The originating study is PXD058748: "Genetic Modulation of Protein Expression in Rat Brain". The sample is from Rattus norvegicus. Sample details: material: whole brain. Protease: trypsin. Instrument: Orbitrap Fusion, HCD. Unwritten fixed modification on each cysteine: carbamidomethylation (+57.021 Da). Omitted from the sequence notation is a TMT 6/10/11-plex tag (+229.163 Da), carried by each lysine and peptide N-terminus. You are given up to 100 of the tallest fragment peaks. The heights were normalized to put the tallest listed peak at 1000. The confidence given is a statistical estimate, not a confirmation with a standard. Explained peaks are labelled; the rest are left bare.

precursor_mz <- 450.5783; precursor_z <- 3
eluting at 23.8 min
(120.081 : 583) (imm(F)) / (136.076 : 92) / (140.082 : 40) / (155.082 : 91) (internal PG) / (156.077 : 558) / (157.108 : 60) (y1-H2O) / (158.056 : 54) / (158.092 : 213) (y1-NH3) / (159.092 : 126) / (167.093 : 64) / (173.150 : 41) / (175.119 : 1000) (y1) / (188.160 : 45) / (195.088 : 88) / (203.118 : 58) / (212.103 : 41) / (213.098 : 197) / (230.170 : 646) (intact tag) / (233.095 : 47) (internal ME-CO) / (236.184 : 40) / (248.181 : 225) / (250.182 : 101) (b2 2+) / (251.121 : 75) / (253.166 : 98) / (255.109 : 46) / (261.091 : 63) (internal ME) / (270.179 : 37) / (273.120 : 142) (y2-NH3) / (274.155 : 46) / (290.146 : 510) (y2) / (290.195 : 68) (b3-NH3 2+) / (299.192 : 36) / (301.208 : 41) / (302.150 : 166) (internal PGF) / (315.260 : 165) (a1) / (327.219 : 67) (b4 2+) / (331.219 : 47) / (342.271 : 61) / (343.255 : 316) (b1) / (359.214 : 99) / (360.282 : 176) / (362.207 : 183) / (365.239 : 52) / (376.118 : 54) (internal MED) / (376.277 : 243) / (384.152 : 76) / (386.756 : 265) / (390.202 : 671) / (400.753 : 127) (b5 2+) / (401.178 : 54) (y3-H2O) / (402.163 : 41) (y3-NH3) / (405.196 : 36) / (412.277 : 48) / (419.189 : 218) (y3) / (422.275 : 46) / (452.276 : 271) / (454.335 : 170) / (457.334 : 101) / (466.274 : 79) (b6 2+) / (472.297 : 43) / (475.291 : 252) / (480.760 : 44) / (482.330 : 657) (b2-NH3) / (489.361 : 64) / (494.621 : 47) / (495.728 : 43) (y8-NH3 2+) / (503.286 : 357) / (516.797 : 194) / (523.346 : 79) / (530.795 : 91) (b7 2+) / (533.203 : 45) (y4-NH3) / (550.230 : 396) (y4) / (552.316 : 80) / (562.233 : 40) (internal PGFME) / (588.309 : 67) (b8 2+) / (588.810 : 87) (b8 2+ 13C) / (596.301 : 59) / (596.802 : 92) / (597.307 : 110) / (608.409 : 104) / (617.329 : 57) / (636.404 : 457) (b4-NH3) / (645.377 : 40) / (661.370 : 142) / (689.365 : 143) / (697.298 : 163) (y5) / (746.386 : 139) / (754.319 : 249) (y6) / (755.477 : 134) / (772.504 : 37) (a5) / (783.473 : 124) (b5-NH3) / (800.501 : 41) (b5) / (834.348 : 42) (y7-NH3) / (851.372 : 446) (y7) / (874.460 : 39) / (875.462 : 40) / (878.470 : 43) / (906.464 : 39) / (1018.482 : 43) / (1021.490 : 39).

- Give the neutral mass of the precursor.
  Multiplying (m/z − 1.00728) by 3 gives a neutral mass of 1348.713 Da.

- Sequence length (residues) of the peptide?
  The peptide is 9 residues long.

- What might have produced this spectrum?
  LRPGFMEDR [0.99]

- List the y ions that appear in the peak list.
  y1, y2, y3, y4, y5, y6 and y7.